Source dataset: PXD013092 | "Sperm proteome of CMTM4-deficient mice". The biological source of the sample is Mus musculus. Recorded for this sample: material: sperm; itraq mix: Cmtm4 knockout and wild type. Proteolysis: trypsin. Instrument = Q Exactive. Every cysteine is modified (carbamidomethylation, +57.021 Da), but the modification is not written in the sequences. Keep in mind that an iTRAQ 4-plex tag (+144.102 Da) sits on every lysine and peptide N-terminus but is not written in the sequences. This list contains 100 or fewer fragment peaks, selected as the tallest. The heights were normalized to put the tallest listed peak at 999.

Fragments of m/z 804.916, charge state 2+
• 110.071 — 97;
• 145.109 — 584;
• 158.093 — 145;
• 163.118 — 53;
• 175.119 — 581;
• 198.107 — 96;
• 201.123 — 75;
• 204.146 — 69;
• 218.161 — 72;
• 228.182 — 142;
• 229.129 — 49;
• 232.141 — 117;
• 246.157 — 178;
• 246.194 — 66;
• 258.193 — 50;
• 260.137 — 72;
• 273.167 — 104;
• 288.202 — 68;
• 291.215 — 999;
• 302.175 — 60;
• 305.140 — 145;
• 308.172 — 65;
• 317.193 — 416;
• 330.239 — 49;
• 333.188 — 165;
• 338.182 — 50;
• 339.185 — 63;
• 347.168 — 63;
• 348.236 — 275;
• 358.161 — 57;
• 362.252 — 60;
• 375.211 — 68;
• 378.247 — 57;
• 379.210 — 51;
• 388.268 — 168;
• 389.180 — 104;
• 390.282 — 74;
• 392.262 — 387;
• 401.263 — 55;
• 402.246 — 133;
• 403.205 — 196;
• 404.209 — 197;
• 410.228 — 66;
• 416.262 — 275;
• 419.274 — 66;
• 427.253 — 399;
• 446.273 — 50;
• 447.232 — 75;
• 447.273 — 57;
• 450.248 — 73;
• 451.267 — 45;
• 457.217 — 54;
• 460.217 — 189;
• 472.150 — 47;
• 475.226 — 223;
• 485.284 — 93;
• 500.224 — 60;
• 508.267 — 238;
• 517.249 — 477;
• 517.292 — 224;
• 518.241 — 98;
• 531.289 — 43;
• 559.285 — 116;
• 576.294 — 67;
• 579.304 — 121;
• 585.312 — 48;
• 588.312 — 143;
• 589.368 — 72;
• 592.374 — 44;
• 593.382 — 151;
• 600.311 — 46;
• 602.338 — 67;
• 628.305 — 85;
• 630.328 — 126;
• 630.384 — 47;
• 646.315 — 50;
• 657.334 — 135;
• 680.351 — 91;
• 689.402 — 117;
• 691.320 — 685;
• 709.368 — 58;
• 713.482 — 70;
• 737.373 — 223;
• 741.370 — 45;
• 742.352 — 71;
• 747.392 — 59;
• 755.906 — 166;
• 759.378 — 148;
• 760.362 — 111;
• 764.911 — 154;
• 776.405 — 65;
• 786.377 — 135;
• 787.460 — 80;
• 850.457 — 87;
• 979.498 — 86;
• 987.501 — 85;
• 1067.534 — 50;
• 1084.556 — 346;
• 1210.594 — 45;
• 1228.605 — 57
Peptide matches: {"SGNNIELGTACGK": 0.99}
Modified residues: only the fixed ones
Molecular formula: C60[13C]6H113N19[15N]2O23S
Matched intensity: 30%
Protein match: Large ribosomal subunit protein eL30 (Rpl30, P62889)
Taxon: Mus musculus
Neutral mass: 1607.817 Da
Cleavage: one end was not made by the enzyme
Annotated peaks:
- y1, 291.215
- intact tag, 145.109
- b4, 517.249
- y2, 348.236
- y3, 508.267
- y6, 737.373
- b3, 403.205
- b6, 759.378
- b5, 630.328
- y4, 579.304
- b1, 232.141
- y5, 680.351
- y7, 850.457
- y8, 979.498
- b6-NH3, 742.352
- a1, 204.146
- a3, 375.211
- a5, 602.338
- b4-NH3, 500.224
- b6-H2O, 741.370